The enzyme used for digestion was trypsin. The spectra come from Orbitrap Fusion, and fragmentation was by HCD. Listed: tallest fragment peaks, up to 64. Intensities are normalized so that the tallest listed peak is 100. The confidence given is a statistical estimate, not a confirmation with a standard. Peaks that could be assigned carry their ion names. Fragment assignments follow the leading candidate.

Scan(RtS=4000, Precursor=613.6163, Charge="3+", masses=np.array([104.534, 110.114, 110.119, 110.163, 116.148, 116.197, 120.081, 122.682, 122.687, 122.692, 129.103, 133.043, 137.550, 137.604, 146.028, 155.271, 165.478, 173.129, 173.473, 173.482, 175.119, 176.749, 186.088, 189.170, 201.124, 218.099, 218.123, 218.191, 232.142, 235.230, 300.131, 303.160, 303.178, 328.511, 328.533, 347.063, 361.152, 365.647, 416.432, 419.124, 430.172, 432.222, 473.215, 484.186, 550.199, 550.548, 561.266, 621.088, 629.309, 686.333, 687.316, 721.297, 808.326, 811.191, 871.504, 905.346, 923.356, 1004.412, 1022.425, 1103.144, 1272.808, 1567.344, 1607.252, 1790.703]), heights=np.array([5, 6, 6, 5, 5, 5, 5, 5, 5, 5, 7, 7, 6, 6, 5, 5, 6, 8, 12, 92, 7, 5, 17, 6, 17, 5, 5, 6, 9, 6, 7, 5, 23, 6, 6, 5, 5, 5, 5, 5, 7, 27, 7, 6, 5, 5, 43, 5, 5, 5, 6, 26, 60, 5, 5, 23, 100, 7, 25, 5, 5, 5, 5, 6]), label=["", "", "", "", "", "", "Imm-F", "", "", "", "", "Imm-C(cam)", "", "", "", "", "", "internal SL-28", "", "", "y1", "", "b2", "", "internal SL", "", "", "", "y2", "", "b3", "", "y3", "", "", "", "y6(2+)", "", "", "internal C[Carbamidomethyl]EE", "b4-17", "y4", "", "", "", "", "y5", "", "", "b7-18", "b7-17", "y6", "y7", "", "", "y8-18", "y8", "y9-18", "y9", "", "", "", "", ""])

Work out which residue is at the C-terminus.
Arginine, symbol R.

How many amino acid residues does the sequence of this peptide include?
Its length is 17 residues.

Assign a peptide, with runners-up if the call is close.
ANNFAVSLVDSC[Carbamidomethyl]EEAGR (very strong)

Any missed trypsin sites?
No site was missed.